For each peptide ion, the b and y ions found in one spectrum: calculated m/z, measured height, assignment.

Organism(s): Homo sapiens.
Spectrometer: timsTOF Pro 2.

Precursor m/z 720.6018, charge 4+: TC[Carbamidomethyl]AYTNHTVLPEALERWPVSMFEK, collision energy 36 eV
mz:262.086 ab:45 = b2, mz:333.123 ab:64 = b3, mz:419.212 ab:52 = y7 2+, mz:475.195 ab:67 = b8 2+, mz:496.186 ab:33 = b4,
mz:554.264 ab:37 = y4, mz:581.271 ab:72 = b10 2+, mz:641.296 ab:86 = y5, mz:654.824 ab:51 = y10 2+, mz:711.277 ab:53 = b6,
mz:711.366 ab:70 = y11 2+, mz:740.365 ab:34 = y6, mz:746.884 ab:25 = y12 2+, mz:811.406 ab:42 = y13 2+, mz:837.417 ab:18 = y7,
mz:848.336 ab:17 = b7, mz:859.932 ab:100 = y14 2+, mz:916.474 ab:31 = y15 2+, mz:949.383 ab:36 = b8, mz:966.008 ab:66 = y16 2+,
mz:1016.532 ab:50 = y17 2+, mz:1048.452 ab:8 = b9, mz:1085.062 ab:62 = y18 2+, mz:1161.536 ab:30 = b10, mz:1179.598 ab:40 = y9,
mz:1302.622 ab:64 = b22 2+, mz:1492.762 ab:38 = y12

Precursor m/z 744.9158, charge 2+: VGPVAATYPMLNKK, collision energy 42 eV
mz:254.150 ab:98 = b3, mz:353.218 ab:85 = b4, mz:389.251 ab:100 = y3, mz:495.293 ab:86 = b6, mz:502.335 ab:64 = y4,
mz:596.340 ab:21 = b7, mz:633.375 ab:49 = y5, mz:730.428 ab:92 = y6, mz:759.404 ab:67 = b8, mz:856.456 ab:64 = b9,
mz:893.491 ab:30 = y7, mz:994.539 ab:24 = y8, mz:1065.576 ab:43 = y9, mz:1136.613 ab:96 = y10, mz:1389.756 ab:75 = y13

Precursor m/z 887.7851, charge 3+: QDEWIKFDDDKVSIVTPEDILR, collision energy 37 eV
mz:621.359 ab:88 = y11 2+, mz:685.406 ab:81 = y12 2+, mz:742.409 ab:68 = y6, mz:742.920 ab:74 = y13 2+, mz:760.357 ab:62 = b12 2+,
mz:800.433 ab:100 = y14 2+, mz:843.457 ab:16 = y7, mz:857.947 ab:40 = y15 2+, mz:909.949 ab:52 = b15 2+, mz:931.481 ab:39 = y16 2+,
mz:942.525 ab:24 = y8, mz:1142.642 ab:35 = y10, mz:1177.516 ab:7 = b9

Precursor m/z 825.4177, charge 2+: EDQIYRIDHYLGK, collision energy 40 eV
mz:204.134 ab:51 = y2, mz:317.218 ab:66 = y3, mz:373.135 ab:39 = b3, mz:480.282 ab:67 = y4, mz:617.341 ab:37 = y5,
mz:732.367 ab:39 = y6, mz:918.468 ab:39 = b7, mz:1033.495 ab:100 = b8, mz:1170.554 ab:43 = b9, mz:1333.617 ab:60 = b10,
mz:1446.701 ab:71 = b11

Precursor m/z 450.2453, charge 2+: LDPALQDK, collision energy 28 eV
mz:390.198 ab:54 = y3, mz:503.282 ab:51 = y4, mz:574.320 ab:74 = y5, mz:671.372 ab:90 = y6, mz:786.399 ab:100 = y7

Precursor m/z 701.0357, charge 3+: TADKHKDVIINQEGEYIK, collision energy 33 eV
mz:260.197 ab:46 = y2, mz:288.119 ab:37 = b3, mz:398.701 ab:100 = b7 2+, mz:416.214 ab:81 = b4, mz:423.260 ab:40 = y3,
mz:448.235 ab:53 = b8 2+, mz:490.738 ab:6 = y8 2+, mz:504.777 ab:41 = b9 2+, mz:547.280 ab:64 = y9 2+, mz:553.273 ab:6 = b5,
mz:561.319 ab:37 = b10 2+, mz:609.324 ab:78 = y5, mz:618.341 ab:46 = b11 2+, mz:681.368 ab:31 = b6, mz:682.370 ab:53 = b12 2+,
mz:738.367 ab:44 = y6, mz:746.891 ab:55 = b13 2+, mz:796.395 ab:45 = b7, mz:839.923 ab:90 = b15 2+, mz:843.446 ab:39 = y14 2+,
mz:866.425 ab:31 = y7, mz:895.463 ab:51 = b8, mz:907.494 ab:44 = y15 2+, mz:921.455 ab:46 = b16 2+, mz:965.007 ab:31 = y16 2+,
mz:977.997 ab:33 = b17 2+, mz:980.468 ab:95 = y8, mz:1000.526 ab:47 = y17 2+, mz:1008.547 ab:17 = b9, mz:1093.552 ab:64 = y9,
mz:1121.631 ab:38 = b10, mz:1206.636 ab:31 = y10, mz:1305.705 ab:32 = y11

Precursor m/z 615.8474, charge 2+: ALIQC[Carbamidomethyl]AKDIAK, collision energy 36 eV
mz:298.213 ab:16 = b3, mz:331.234 ab:46 = y3, mz:446.261 ab:29 = y4, mz:574.356 ab:65 = y5, mz:586.302 ab:28 = b5,
mz:645.393 ab:75 = y6, mz:657.339 ab:51 = b6, mz:805.424 ab:85 = y7, mz:900.461 ab:49 = b8, mz:933.482 ab:100 = y8,
mz:1013.545 ab:47 = b9, mz:1046.566 ab:85 = y9, mz:1084.582 ab:29 = b10

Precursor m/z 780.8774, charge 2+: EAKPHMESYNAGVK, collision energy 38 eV
mz:329.182 ab:98 = b3, mz:488.283 ab:25 = y5, mz:563.294 ab:58 = b5, mz:651.346 ab:32 = y6, mz:738.378 ab:46 = y7,
mz:823.377 ab:80 = b7, mz:867.421 ab:100 = y8, mz:998.461 ab:53 = y9, mz:1135.520 ab:74 = y10, mz:1187.515 ab:43 = b10,
mz:1232.573 ab:54 = y11

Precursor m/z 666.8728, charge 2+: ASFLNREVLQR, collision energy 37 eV
mz:303.178 ab:61 = y2, mz:515.330 ab:91 = y4, mz:644.373 ab:100 = y5, mz:818.416 ab:47 = b7, mz:917.484 ab:56 = b8,
mz:1027.601 ab:48 = y8, mz:1030.568 ab:85 = b9, mz:1158.627 ab:29 = b10